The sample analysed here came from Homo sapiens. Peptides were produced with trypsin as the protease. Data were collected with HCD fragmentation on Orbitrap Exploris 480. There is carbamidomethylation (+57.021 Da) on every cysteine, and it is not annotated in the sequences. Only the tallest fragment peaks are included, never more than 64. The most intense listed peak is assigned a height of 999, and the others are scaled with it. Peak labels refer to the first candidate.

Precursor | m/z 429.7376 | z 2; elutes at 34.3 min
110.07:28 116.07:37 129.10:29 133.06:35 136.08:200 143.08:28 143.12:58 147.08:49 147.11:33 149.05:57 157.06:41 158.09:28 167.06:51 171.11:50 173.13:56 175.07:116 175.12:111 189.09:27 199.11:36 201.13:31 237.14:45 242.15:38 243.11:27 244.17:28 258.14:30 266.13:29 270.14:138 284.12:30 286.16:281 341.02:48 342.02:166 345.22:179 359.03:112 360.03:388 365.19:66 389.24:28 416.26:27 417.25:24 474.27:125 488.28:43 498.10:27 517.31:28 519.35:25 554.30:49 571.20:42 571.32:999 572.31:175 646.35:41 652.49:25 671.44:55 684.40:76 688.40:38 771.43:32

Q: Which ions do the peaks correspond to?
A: {"y1 +R": 175.12, "y3 +GI": 345.22, "y4 +E": 474.27, "y5 +P": 571.32, "y5^2+": 286.16, "y6 +L": 684.40, "b2 +SS": 175.07, "y1-17": 158.09, "y5-17": 554.30, "b2-18": 157.06, "b3-18": 270.14, "a2": 147.08, "internal GI-28": 143.12, "internal GI": 171.11, "internal SL-28": 173.13, "internal SL": 201.13, "internal PEG": 284.12}

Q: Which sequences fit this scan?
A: SSLPEGIR [0.99]

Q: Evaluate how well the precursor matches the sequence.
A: We calculate m/z 429.7376, so the error is 0.0 ppm.

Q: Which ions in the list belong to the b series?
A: b2.